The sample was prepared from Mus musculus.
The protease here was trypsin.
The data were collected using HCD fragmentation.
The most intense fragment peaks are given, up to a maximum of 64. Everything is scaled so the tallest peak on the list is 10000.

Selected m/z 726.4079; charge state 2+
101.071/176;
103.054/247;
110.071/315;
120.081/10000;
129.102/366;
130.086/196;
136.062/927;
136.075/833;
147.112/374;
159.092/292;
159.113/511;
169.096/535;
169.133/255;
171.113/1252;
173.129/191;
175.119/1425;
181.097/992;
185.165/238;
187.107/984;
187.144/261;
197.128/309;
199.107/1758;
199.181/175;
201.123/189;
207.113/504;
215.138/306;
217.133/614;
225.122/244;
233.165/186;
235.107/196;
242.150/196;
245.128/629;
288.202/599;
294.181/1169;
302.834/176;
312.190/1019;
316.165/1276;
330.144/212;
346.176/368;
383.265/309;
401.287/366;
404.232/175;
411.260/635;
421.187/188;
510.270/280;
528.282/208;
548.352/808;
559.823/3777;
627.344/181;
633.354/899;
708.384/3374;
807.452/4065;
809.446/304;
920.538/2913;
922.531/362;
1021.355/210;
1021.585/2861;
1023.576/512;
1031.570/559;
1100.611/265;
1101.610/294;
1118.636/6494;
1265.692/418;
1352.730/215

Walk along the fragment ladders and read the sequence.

The precursor appears at m/z 726.4079 with charge 2+; its neutral mass is 1450.801 Da.

The y ladder begins at 19.018 (water plus a proton) and is read from the C-terminus:
y1 175.119: +156.101 = R
y2 288.202: +113.083 = L/I
y3 401.287: +113.085 = L/I
y4 548.352: +147.065 = F
y5 708.384: +160.032 = C(+57.02)
y6 807.452: +99.068 = V
y7 920.538: +113.086 = L/I
y8 1021.585: +101.047 = T
y9 1118.636: +97.051 = P
y11 1352.730: +234.094 = a gap that may be A + Y, or F + S, or H + P (this step gives no order)
Last y ion to MH+: 99.08 = V

These singly charged ions give only part of the sequence: V<234.094>PTLVC[+57.0215]FLLR. L stands for leucine or isoleucine, which have the same mass.

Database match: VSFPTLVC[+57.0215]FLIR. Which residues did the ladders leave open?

SF weighs 234.100, for the gap of 234.094.
The whole peptide comes to 1450.801 Da, against 1450.801 measured.

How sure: 0.99
Fragment matches: 120.081 [immonium F]; 1118.636 [y9+]; 807.452 [y6+]; 559.823 [y9++]; 708.384 [y5+]; 920.538 [y7+]; 1021.585 [y8+]; 199.107 [internal-PT]; 175.119 [y1+]; 316.165 [b3-H2O+]; 171.113 [internal-PT-CO]; 294.181 [internal-PTL-H2O]; 312.190 [internal-PTL]; 181.097 [internal-PT-H2O]; 187.107 [b2+]; 633.354 [y10++]; 548.352 [y4+]; 411.260 [internal-PTLV]; 245.128 [internal-FP]; 217.133 [internal-FP-CO]; 288.202 [y2+]; 169.096 [b2-H2O+]; 159.113 [a2+]; 207.113 [internal-SF-CO]; 346.176 [internal-FPT]; 401.287 [y3+]; 197.128 [internal-TL-H2O]; 215.138 [internal-TL]; 1101.610 [y9-NH3+]; 187.144 [internal-TL-CO]; 1352.730 [y11+]; 235.107 [internal-SF]; 421.187 [internal-C[+57.0215]FL]; 627.344 [b6-H2O+]; 404.232 [y6++]